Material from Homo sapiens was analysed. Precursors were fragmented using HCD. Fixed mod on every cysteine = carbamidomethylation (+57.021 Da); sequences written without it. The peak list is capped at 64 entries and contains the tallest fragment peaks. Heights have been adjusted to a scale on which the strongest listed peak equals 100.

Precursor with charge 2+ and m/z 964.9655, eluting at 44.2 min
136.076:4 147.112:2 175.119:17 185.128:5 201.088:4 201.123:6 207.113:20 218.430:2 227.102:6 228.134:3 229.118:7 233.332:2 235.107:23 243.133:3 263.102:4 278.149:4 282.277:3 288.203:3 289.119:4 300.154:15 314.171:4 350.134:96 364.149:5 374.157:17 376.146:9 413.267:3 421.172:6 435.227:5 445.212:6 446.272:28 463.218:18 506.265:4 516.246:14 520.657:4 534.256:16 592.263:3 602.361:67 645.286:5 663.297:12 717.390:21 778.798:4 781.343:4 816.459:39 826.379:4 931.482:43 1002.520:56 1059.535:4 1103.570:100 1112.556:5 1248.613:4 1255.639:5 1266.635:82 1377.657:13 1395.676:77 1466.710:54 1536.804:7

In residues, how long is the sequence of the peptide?
Length: 18 residues.

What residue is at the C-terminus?
Arginine [R].

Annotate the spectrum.
136.08  immonium Y
175.12  y1
185.13  internal LA
201.09  internal AE
201.12  internal DL-CO
207.11  a2
229.12  internal DL
235.11  b2
263.10  internal FD
288.20  y2
300.15  internal DLA
314.17  internal LAE
350.13  b3
364.15  internal AEY
435.23  a4
445.21  b4-H2O
446.27  y4
463.22  b4
506.27  a5
516.25  b5-H2O
534.26  b5
602.36  y6
645.29  b6-H2O
663.30  b6
717.39  y7
816.46  y8
931.48  y9
1002.52  y10
1103.57  y11
1248.61  y12-H2O
1266.64  y12
1377.66  y13-H2O
1395.68  y13
1466.71  y14

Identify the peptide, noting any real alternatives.
- SFDLAEYTADVDGVGTLR (99%)